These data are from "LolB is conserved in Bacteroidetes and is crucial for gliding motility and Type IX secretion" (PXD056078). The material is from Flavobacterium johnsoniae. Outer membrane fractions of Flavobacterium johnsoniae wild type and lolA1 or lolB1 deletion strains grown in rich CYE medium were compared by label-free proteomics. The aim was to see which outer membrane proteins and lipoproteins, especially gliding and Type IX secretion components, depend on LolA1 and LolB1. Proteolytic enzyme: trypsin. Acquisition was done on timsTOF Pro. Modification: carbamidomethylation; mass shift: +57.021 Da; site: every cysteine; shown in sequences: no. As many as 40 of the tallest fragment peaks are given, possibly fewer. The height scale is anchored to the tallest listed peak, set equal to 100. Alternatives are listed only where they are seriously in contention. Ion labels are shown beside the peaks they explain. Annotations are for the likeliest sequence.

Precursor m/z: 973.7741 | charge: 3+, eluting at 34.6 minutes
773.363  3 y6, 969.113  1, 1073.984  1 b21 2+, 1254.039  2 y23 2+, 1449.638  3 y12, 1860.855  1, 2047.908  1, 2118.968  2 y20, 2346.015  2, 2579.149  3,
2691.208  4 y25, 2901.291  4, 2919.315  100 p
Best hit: LDIACNNAGMGGPAKPTGEYEPEAWDR
How sure: 0.60
Not ruled out: other (0.40)
Observed mass: 2918.300 Da